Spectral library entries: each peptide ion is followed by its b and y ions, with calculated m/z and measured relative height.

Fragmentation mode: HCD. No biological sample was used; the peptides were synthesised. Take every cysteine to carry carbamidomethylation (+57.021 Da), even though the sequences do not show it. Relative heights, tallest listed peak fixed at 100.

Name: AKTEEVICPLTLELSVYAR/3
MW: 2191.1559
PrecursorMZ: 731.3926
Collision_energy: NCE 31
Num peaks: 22
175.119 24 y1
200.139 9 b2
246.156 12 y2
386.216 6 b7++
409.219 25 y3
466.231 9 b8++
508.288 26 y4
559.272 9 b5
595.320 100 y5
621.824 14 b11++
631.361 13 y11++
658.341 27 b6
708.404 79 y6
711.376 9 y12++
771.425 42 b7
837.446 80 y7
931.455 57 b8
950.531 67 y8
1051.578 72 y9
1141.592 12 b10
1242.640 15 b11
1261.715 23 y11

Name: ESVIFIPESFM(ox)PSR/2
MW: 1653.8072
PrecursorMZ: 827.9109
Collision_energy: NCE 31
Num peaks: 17
175.119 1 y1
217.082 4 b2
316.150 20 b3
359.204 6 y3
429.234 15 b4
483.721 6 y8++
506.239 1 y4
540.263 2 y9++
576.303 9 b5
653.308 1 y5
689.387 1 b6
740.340 5 y6
869.382 2 y7
966.435 100 y8
1079.519 16 y9
1226.587 19 y10
1339.672 4 y11

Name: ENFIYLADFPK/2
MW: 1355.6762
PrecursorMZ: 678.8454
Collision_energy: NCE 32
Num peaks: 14
147.113 4 y1
244.093 49 b2
244.166 41 y2
391.161 30 b3
391.234 22 y3
504.245 3 b4
506.261 11 y4
577.298 27 y5
667.309 1 b5
690.382 36 y6
853.445 100 y7
966.529 32 y8
1113.598 17 y9
1227.641 1 y10

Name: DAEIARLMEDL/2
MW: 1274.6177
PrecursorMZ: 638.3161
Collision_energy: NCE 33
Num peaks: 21
132.102 54 y1
187.071 94 b2
247.129 60 y2
316.114 100 b3
328.672 4 b6++
376.171 7 y3
385.214 3 b7++
429.198 10 b4
480.763 1 y8++
500.235 2 b5
507.212 4 y4
620.296 2 y5
656.336 22 b6
769.420 22 b7
776.397 25 y6
847.434 95 y7
900.461 39 b8
960.518 60 y8
1029.503 41 b9
1089.561 25 y9
1144.530 32 b10

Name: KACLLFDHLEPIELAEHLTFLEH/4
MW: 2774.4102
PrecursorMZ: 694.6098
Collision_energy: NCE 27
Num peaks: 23
156.077 100 y1
448.735 18 y7++
493.250 14 b8++
549.792 12 b9++
605.317 5 y10++
614.313 34 b10++
643.335 14 y16+++
646.320 24 y5
662.840 9 b11++
673.012 18 b17+++
710.707 10 b18+++
759.404 16 y6
774.906 29 y13++
783.903 15 b13++
839.428 10 y14++
840.445 14 b14++
848.433 10 b7
859.433 11 y21+++
874.121 10 b22+++
875.963 13 b15++
896.462 10 y7
940.485 19 b16++
985.492 9 b8

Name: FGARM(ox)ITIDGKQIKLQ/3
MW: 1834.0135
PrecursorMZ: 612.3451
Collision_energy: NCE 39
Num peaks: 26
147.076 100 y1
205.097 13 b2
260.160 31 y2
276.134 4 b3
290.139 10 b5++
346.681 2 b6++
379.250 5 y6++
388.255 38 y3
397.205 8 b7++
407.761 6 y7++
432.235 14 b4
501.340 18 y4
521.816 2 y9++
579.271 13 b5
603.819 3 b11++
629.398 11 y5
667.848 6 b12++
692.355 13 b6
702.400 3 y12++
793.403 19 b7
814.515 17 y7
906.487 5 b8
929.541 9 y8
1021.514 12 b9
1078.535 5 b10
1206.630 2 b11

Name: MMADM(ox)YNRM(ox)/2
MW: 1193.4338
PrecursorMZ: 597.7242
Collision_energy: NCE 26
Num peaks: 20
166.053 9 y1
263.088 43 b2
322.154 8 y2
334.125 15 b3
373.652 4 y5++
431.165 4 y6++
436.197 14 y3
449.152 8 b4
466.684 20 y7++
515.201 3 b8++
532.204 24 y8++
596.188 4 b5
599.261 23 y4
746.296 18 y5
759.251 2 b6
861.323 37 y6
873.294 1 b7
932.360 100 y7
1029.395 6 b8
1063.401 17 y8

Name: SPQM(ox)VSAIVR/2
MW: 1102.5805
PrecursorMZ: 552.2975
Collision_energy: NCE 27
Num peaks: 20
175.119 13 y1
185.092 22 b2
274.187 12 y2
313.151 9 b3
322.708 1 y6++
387.271 10 y3
458.309 15 y4
460.186 21 b4
460.255 27 y8++
508.781 100 y9++
545.341 73 y5
559.254 17 b5
644.409 43 y6
646.286 2 b6
717.324 2 b7
791.444 33 y7
830.408 2 b8
919.503 23 y8
929.476 2 b9
1016.556 1 y9

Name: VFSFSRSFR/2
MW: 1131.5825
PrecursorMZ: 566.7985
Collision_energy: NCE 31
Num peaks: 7
175.119 100 y1
247.144 60 b2
409.219 14 y3
443.730 32 y7++
517.264 48 y8++
724.378 9 b6
886.453 15 y7

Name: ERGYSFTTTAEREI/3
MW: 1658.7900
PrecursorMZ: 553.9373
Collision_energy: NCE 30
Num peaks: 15
132.102 14 y1
359.690 11 y6++
417.246 14 y3
421.196 9 b7++
506.236 7 b4
546.288 53 y4
593.268 39 b5
617.325 100 y5
718.373 80 y6
740.336 68 b6
764.855 11 b13++
819.421 61 y7
841.384 21 b7
920.468 8 y8
942.432 10 b8

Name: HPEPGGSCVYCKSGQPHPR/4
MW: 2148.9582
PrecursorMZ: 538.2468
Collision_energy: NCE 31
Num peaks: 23
175.119 21 y1
235.119 47 b2
253.645 31 y4++
272.172 54 y2
331.648 6 b7++
364.162 8 b3
409.231 11 y3
410.533 9 y10+++
453.749 21 y8++
506.283 85 y4
533.764 66 y9++
575.257 23 b6
596.275 49 y16+++
615.296 100 y10++
662.289 21 b7
664.830 23 y11++
744.845 10 y12++
778.395 41 y7
822.320 29 b8
845.383 12 y15++
893.909 31 y16++
906.490 10 y8
921.388 9 b9

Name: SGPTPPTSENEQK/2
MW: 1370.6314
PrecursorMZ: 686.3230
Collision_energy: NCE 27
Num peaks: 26
145.061 1 b2
147.113 2 y1
242.114 6 b3
275.171 2 y2
343.161 24 b4
440.214 3 b5
466.720 1 y8++
515.246 100 y9++
518.257 2 y4
537.267 1 b6
565.770 1 y10++
614.296 14 y11++
638.314 1 b7
642.807 3 y12++
647.299 1 y5
725.346 1 b8
734.332 2 y6
835.379 2 y7
854.389 1 b9
932.432 16 y8
968.432 1 b10
1029.485 84 y9
1097.475 1 b11
1130.532 4 y10
1225.533 1 b12
1227.585 1 y11

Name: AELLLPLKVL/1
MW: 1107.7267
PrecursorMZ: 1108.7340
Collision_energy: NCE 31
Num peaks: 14
201.087 16 b2
314.171 98 b3
359.265 25 y3
427.255 73 b4
472.349 3 y4
540.339 19 b5
569.402 100 y5
637.392 12 b6
682.486 17 y6
750.476 5 b7
795.570 2 y7
878.571 4 b8
908.654 4 y8
977.639 41 b9

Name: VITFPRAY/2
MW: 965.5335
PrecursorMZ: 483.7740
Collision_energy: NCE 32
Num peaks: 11
182.081 3 y1
213.160 12 b2
253.640 1 y4++
314.207 2 b3
327.174 1 y5++
409.219 1 y3
434.240 1 y7++
506.272 26 y4
653.341 17 y5
754.388 100 y6
867.472 7 y7